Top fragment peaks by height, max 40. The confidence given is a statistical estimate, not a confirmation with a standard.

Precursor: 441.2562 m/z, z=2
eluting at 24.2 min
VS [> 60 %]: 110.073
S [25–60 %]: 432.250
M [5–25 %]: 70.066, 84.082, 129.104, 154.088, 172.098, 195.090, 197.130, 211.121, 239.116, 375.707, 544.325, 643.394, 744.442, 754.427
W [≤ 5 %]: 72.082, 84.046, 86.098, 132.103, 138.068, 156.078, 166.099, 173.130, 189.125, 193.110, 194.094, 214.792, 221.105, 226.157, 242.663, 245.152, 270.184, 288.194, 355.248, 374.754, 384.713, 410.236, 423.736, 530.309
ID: HTVGRAAGL - confident, 99%
Modified residues: none
Chemical formula: C37H64N14O11
Monoisotopic mass: 880.4879 Da
Mass error: +11.3 ppm
Share of listed intensity explained: 67%
Bonds covered: 5 of 8
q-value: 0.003
Stretches of unproven order: G4-A7
What each peak is:
- 110.07: imm. H
- 432.25: parent-H2O++
- 744.44: y8+
- 643.39: y7+
- 239.12: b2+
- 375.71: b8++
- 544.33: y6+
- 211.12: a2+
- 86.10: imm. L/I
- 189.13: y2+
- 72.08: imm. V
- 132.10: y1+
- 221.11: b2-H2O+

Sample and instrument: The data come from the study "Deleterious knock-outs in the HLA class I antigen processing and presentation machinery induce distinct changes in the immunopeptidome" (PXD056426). The sample originates from Homo sapiens. The sample: strain: HAP1; material: cultured cells; extract: HLA class I immunopeptides (W6/32 immunoprecipitation). There was no protease digestion in this experiment. Which instrument and fragmentation? Q Exactive HF and HCD.